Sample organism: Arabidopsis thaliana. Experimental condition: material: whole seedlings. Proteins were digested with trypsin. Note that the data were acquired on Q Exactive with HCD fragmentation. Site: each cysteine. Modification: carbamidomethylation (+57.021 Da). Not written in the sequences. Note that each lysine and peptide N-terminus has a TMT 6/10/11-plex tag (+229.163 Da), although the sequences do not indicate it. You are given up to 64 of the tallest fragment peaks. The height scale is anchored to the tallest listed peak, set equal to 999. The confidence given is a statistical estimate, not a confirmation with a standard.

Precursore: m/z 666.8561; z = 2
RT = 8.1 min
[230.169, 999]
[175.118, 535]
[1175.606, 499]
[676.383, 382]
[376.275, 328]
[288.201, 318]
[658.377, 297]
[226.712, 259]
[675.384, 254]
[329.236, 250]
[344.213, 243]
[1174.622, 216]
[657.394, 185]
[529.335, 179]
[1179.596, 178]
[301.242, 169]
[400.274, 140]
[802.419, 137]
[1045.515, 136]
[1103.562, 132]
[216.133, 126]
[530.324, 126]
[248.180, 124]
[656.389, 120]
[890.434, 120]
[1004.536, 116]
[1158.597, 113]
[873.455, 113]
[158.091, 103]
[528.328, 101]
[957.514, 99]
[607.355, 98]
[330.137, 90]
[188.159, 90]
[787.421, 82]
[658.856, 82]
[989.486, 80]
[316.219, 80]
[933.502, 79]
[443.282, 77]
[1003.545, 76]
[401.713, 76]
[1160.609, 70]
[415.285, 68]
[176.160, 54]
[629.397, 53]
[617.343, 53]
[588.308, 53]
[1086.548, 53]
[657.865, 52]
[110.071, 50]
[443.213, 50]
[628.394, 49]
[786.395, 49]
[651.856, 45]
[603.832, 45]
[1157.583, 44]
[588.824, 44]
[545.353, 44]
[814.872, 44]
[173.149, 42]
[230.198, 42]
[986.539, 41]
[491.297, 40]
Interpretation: NVSSQGALGDR (confident)
Elemental formula: C51[13C]4H94N17[15N]O20 | Calculated monoisotopic mass: 1331.6996 Da | Explained intensity: 34% | Cleavages seen: 9 of 10 | Precursor neutral mass: 1331.698 Da | Order not fixed by the main ion series: G9-D10
What each peak is:
158.091 → y1-NH3+
175.118 → y1+
230.169 → tag ion
316.219 → a1+
330.137 → y3-NH3+
344.213 → b1+
415.285 → a2+
443.213 → y4-NH3+
443.282 → b2+
530.324 → b3+
588.308 → y6+
617.343 → b4+
657.865 → parent-H2O++
802.419 → b6+
873.455 → b7+
890.434 → y9+
986.539 → b8+
989.486 → y10+
1158.597 → b10+